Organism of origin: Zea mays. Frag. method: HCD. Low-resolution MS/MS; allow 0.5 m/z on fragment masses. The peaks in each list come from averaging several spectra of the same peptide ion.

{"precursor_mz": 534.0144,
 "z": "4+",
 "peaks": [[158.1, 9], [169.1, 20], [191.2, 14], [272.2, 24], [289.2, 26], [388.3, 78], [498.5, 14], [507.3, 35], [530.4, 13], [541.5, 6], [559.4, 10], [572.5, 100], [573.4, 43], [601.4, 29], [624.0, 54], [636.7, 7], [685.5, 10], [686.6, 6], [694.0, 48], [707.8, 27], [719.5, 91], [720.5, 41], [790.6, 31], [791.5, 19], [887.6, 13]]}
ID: HSNSVKDEEGYPAFALVNR [probable]
Modifications: none; Formula: C93H141N27O31; Explained intensity: 77%; Bond coverage: 6 of 18
Assignments: 158.1 -> y(1)-NH3, 272.2 -> y(2)-NH3, 289.2 -> y(2), 388.3 -> y(3), 507.3 -> b(5)-H2O, 572.5 -> y(5), 573.4 -> y(5) isotope, 624.0 -> b(11)++, 707.8 -> b(13)++, 719.5 -> y(6), 720.5 -> y(6) isotope, 790.6 -> y(7), 791.5 -> y(7) isotope, 887.6 -> y(8)